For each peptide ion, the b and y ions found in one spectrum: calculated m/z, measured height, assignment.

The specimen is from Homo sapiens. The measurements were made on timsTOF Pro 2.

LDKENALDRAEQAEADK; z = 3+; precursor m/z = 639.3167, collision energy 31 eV
462.219 58 y4
486.256 84 b4
533.257 49 y5
623.307 100 y11^2+
628.318 65 b11^2+
661.315 64 y6
671.336 35 b6
715.847 33 y13^2+
780.368 63 y14^2+
885.419 70 b16^2+
899.447 38 b8
901.929 59 y16^2+

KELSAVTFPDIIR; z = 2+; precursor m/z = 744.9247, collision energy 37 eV
371.229 45 b3
529.298 61 b5
613.367 54 y5
628.366 63 b6
729.414 43 b7
760.435 54 y6
861.483 100 y7
960.551 58 y8
1031.588 65 y9
1088.562 66 b10
1118.620 77 y10
1201.646 78 b11
1231.704 20 y11
1360.747 69 y12

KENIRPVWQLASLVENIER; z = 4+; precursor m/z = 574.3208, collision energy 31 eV
417.246 67 y3
660.331 67 y5
668.380 100 b11^2+
837.494 54 b7
872.484 64 y7

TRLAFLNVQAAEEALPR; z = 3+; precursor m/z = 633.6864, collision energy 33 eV
442.277 51 b4
458.274 100 b8^2+
585.336 60 y5
702.430 36 b6
714.378 81 y6
785.415 56 y7
816.473 30 b7
856.452 74 y8

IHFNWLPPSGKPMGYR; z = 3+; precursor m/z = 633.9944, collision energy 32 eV
251.150 95 b2
545.279 100 y10^2+
623.297 47 y5
698.341 46 b5
808.413 40 y7
811.425 78 b6
825.417 55 y14^2+
992.498 39 y9
1089.551 58 y10
1149.584 42 b10

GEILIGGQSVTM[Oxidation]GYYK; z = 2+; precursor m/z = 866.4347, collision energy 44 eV
300.155 86 b3
413.239 100 b4
526.324 90 b5
530.261 61 y4
583.345 74 b6
677.296 59 y5
768.425 89 b8
778.344 36 y6
877.412 81 y7
964.444 48 y8
1055.573 91 b11
1149.525 12 y10
1206.546 27 y11
1319.630 24 y12
1432.714 22 y13

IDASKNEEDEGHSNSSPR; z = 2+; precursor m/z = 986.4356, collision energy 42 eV
647.311 100 y6
784.370 63 y7
841.391 89 y8
887.411 57 b8
1002.437 55 b9
1325.560 57 b12
1613.667 97 b15

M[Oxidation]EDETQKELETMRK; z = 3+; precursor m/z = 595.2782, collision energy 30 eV
504.203 44 b8^2+
535.302 26 y4
664.345 45 y5
696.861 54 y11^2+
754.375 38 y12^2+
777.429 24 y6
818.896 100 y13^2+
906.471 9 y7

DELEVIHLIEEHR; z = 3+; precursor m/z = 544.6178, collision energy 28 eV
245.077 67 b2
312.178 75 y2
358.161 80 b3
441.220 52 y3
467.249 100 y7^2+
487.203 43 b4
523.791 77 y8^2+
570.263 65 y4
573.325 97 y9^2+
586.272 48 b5
637.846 49 y10^2+
683.347 70 y5
694.388 83 y11^2+
758.910 36 y12^2+
796.431 79 y6
836.415 33 b7
933.490 61 y7
1145.643 80 y9

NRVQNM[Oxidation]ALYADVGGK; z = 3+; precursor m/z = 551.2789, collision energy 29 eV
380.182 100 b6^2+
415.701 13 b7^2+
472.243 98 b8^2+
475.251 90 y5
612.321 44 b5
709.352 80 y7
822.436 50 y8
830.394 84 b7
893.473 43 y9